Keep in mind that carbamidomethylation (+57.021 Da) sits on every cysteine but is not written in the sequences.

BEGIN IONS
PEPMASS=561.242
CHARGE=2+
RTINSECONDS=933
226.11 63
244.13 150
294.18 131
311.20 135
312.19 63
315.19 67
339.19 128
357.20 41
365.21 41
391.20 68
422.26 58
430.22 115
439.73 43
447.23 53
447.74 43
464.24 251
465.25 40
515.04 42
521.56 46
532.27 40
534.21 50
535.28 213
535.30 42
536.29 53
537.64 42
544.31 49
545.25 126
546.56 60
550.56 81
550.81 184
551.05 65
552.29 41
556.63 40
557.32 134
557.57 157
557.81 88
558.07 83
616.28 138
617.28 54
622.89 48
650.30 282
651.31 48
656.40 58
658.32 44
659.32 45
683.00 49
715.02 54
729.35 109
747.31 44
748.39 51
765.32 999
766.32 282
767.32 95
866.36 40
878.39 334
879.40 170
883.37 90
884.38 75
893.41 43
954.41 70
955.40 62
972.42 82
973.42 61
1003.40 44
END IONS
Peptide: ENIDDAKDAM - 99%
Modifications: none
Chemical formula: C44H72N12O20S
Matched intensity: 54%
Bonds covered: 6 of 9
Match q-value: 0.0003
Protein: Cold-inducible RNA-binding protein (CIRBP, Q14011)
Location: 55-64
Specificity: one end was not made by the enzyme
Residues whose order the peaks leave open: E1-N2, K7-A9
Ion assignments: 464.24 -> y4 | 535.28 -> y5 | 650.30 -> y6 | 765.32 -> y7 | 878.39 -> y8 | 439.73 -> y8^2+ | 244.13 -> b2 | 357.20 -> b3 | 658.32 -> b6 | 972.42 -> b9 | 447.23 -> y4-17 | 747.31 -> y7-18 | 748.39 -> y7-17 | 226.11 -> b2-18 | 339.19 -> b3-18 | 883.37 -> b8-18 | 954.41 -> b9-18 | 465.25 -> y4 13C | 651.31 -> y6 13C | 766.32 -> y7 13C | 879.40 -> y8 13C | 973.42 -> b9 13C

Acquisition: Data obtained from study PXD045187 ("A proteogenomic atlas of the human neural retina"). The sample was sourced from Homo sapiens. The digestion used chymotrypsin. The mass spectrometer was timsTOF Pro 2. Fragments were measured at unit resolution, so match them within 0.5 m/z.